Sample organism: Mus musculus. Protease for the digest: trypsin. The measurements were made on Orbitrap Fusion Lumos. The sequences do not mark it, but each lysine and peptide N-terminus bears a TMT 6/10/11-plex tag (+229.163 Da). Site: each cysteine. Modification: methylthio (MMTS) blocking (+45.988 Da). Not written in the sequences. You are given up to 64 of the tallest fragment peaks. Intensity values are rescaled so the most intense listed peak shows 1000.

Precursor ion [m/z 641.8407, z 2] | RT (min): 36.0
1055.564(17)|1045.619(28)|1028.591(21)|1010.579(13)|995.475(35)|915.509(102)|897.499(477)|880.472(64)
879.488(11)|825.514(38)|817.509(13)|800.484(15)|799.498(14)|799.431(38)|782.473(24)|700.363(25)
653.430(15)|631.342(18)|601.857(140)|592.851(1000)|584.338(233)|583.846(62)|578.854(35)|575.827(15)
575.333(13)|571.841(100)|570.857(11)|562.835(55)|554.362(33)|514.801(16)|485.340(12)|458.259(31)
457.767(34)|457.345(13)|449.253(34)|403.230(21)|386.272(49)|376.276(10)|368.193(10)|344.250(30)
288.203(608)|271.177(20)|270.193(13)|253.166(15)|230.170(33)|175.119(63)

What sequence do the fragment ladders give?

For precursor m/z 641.8407 and charge 2+: neutral mass 1281.667 Da.

y ions in order from the C-terminus, measured from water plus a proton (19.018):
y1 175.119: +156.101 = R
y2 288.203: +113.084 = L/I
y3 403.230: +115.027 = D
y5 631.342: +228.112 = maybe D + L/I, or E + V, or M + P; order not shown
The gap from the last y ion to the whole peptide (MH+) is 651.33, which corresponds to a gap that this step does not resolve

b ions in order from the N-terminus, measured from a proton (1.007):
b1 386.272: +385.265 = R with the terminal +229.16
b2 485.340: +99.068 = V
b? 995.475: +510.135 = a gap that this step does not resolve
Gap between the last b ion and the whole peptide (MH+, less water): 269.19 = maybe L/I + R; order not shown

Joining the ladders at b 485.340 and y 631.342: 167.00 = S(+79.97)

Partial sequence: RVS[+79.9663][228.112]DLR. Read L as L or I.

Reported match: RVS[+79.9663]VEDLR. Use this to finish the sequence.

The gap of 228.112 is VE, calculated 228.111.
Peptide mass: 1281.665 Da (calculated).

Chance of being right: 0.99
Marked peaks: {"y1": 175.119, "whole tag": 230.170, "y2-H2O": 270.193, "y2-NH3": 271.177, "y2": 288.203, "b1": 386.272, "y3": 403.230, "b6-H3PO4++": 449.253, "a2": 457.345, "b2": 485.340, "b3-H3PO4": 554.362, "precursor-H3PO4++": 592.851, "y5": 631.342, "b4-H3PO4": 653.430, "y6-H3PO4": 700.363, "b5-H3PO4": 782.473, "y7-H3PO4": 799.431, "b6-H3PO4": 897.499, "b6": 995.475, "b7-H3PO4": 1010.579}